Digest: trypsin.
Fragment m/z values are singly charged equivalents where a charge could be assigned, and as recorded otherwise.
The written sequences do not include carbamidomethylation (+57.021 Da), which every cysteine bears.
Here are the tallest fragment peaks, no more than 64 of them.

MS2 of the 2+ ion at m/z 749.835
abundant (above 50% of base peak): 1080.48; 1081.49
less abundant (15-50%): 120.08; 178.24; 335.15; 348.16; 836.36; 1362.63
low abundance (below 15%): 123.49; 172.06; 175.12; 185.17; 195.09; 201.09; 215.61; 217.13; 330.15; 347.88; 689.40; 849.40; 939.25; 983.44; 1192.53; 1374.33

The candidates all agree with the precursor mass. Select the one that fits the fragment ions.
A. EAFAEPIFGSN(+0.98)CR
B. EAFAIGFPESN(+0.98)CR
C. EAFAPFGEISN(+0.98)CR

C

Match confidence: good
Marked peaks:
imm(F) 120.08
y1 175.12
b2 201.09
b3-H2O 330.15
y2 335.15
b3 348.16
y7 836.36
y8 983.44
y9 1080.48